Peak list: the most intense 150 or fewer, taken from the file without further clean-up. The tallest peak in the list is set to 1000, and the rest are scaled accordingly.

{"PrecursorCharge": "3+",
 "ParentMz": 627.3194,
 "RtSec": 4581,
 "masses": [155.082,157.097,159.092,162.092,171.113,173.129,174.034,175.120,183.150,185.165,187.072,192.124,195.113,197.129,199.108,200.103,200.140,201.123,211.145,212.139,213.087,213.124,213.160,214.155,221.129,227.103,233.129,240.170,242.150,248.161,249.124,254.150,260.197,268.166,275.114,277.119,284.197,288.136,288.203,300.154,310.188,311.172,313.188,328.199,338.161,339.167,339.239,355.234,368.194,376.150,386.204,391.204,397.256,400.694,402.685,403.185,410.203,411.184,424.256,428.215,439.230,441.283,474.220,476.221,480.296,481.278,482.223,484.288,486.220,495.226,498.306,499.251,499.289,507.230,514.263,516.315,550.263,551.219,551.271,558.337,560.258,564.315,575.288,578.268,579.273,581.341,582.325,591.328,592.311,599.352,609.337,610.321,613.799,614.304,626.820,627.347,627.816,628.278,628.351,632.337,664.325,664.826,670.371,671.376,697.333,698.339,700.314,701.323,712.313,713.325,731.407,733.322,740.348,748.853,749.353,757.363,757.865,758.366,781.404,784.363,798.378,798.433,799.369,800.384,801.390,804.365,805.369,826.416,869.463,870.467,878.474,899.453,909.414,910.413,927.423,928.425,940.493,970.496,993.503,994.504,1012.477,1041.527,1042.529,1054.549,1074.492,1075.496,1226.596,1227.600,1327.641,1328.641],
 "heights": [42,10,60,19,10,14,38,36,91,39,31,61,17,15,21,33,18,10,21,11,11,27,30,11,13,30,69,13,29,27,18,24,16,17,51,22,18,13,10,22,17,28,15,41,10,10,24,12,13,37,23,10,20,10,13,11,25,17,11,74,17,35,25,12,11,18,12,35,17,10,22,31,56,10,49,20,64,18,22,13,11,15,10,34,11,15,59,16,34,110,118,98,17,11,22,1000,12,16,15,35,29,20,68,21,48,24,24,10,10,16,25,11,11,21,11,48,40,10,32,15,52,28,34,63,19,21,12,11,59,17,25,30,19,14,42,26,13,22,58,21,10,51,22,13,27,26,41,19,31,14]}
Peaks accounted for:
* 260.20 = y2 +LK
* 397.26 = y3 +H
* 484.29 = y4 +S
* 670.37 = y5 +W
* 798.43 = y6 +Q
* 869.46 = y7 +A
* 940.49 = y8 +A
* 1054.55 = y9 +N
* 1226.60 = y11 +GD
* 613.80 = y11²⁺
* 1327.64 = y12 +T
* 664.33 = y12²⁺
* 757.36 = y13²⁺ +W
* 575.29 = y15³⁺ +PI
* 157.10 = b2 +VG
* 254.15 = b3 +P
* 826.42 = b8
* 781.40 = y6-NH3
* 391.20 = y6-NH3²⁺
* 748.85 = y13-NH3²⁺
* 159.09 = imm. W
* 614.30 = y11²⁺ M+1
* 664.83 = y12²⁺ M+1
* 671.38 = y5 M+1
* 749.35 = y13-NH3²⁺ M+1
* 757.87 = y13²⁺ M+1
* 758.37 = y13²⁺ M+2
* 870.47 = y7 M+1
* 1227.60 = y11 M+1
* 1328.64 = y12 M+1
Sequences that fit:
1. VGPIWTGDNAAQWSHLK (high)
Molecular formula: C86H126N24O24; Calculated monoisotopic mass: 1878.9377 Da; Precursor mass error: -0.7 ppm; Intensity explained: 15%; Bonds covered: 13 of 16; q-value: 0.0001; Measured neutral mass: 1878.936 Da; Residues whose order the peaks leave open: V1-G2, G7-D8, L16-K17

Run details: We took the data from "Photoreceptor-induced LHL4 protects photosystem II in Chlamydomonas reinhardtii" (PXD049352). Species of origin: Chlamydomonas reinhardtii. The digest was prepared with trypsin. MS instrument: Orbitrap Exploris 480.